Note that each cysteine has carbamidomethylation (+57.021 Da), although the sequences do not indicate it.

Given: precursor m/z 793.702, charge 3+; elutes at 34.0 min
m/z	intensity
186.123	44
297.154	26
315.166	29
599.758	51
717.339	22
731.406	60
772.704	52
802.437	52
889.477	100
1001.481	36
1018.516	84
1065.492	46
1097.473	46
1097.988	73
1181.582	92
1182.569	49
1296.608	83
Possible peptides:
1. GKEEM(+15.99)LNQHDYESASLQEVR - probable
Formula: C98H155N29O38S; Calculated mass: 2378.0809 Da; Intensity explained: 82%; Bonds covered: 9 of 19; Source protein: Alpha-actinin-3 (Actn3, O88990); Protein positions: 425-444; Protein's organism: Mus musculus; Observed mass: 2378.084 Da; Residues the ladder does not order: G1-K2, E4-Q8, S15-R20
Matched peaks:
186.123 → b2
297.154 → b3-H2O
315.166 → b3
599.758 → b10(2+)
717.339 → y12(2+)
731.406 → y6
802.437 → y7
889.477 → y8
1001.481 → y9-NH3
1018.516 → y9
1065.492 → b9-H2O
1097.473 → y18(2+)
1181.582 → y10
1296.608 → y11

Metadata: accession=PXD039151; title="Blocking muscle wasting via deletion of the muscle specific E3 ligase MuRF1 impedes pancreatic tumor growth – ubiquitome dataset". The sample originates from Mus musculus. Sample details: material: tibialis anterior muscle (pooled); extract: diGly (K-ε-GG) ubiquitin remnant peptide enrichment. Proteins were proteolysed with trypsin. The instrument was Orbitrap Fusion Lumos, and the fragmentation method was HCD.